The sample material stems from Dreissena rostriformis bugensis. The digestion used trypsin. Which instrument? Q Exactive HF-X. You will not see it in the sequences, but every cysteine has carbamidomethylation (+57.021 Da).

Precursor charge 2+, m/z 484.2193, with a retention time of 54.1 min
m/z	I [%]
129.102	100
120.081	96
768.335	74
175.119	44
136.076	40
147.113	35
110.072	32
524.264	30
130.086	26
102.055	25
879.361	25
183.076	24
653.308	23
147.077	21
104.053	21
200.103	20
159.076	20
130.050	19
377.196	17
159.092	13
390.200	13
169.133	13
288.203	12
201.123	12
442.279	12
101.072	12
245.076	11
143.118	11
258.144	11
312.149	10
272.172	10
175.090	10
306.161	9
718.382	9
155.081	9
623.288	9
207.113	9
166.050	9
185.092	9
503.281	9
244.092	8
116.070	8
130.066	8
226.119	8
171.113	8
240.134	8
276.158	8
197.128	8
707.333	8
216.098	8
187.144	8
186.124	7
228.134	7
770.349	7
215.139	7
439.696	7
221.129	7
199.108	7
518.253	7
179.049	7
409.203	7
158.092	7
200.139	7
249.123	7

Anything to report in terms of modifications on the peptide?
No, there is none to report.

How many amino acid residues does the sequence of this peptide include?
8 residues long.

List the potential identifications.
1. AQDEFAMR 99%

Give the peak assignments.
101.072 (imm. Q), 102.055 (imm. E), 104.053 (imm. M), 120.081 (imm. F), 158.092 (y1-NH3), 175.119 (y1), 183.076 (b2-NH3), 200.103 (b2), 306.161 (y2), 377.196 (y3), 439.696 (y7-H2O²⁺), 524.264 (y4), 653.308 (y5), 768.335 (y6), 879.361 (y7-NH3)

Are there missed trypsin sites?
No site was missed.

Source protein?
Trifunctional enzyme subunit beta, mitochondrial (DPMN_081058, A0A9D3Y8A4, Dreissena polymorpha), residues 234 to 241; number of other genes with the same peptide: 1.

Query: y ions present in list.
y1, y2, y3, y4, y5 and y6.

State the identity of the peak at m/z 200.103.
The peak at m/z 200.103 is the ion b2, which here means the first 2 residues (AQ), charge 1+.